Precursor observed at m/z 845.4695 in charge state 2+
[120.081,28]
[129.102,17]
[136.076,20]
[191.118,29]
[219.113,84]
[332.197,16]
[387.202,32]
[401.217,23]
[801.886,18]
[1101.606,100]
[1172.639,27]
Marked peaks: 1101.606 y10, 1172.639 y11, 219.113 b2, 129.102 y1-H2O, 387.202 b4-H2O, 191.118 a2, 120.081 imm(F)
Possible identities: {"FAVSIAPQANQVFVAK": 0.60, "anything else": 0.40}
Measured neutral mass: 1688.924 Da

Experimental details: The biological source of the sample is Chlamydomonas reinhardtii. Recorded for this sample: material: soluble secretome of mating gametes; extract: SDS-PAGE gel slice, tryptic digest. Proteolysis: trypsin. The experiment used Orbitrap Fusion as its mass spectrometer.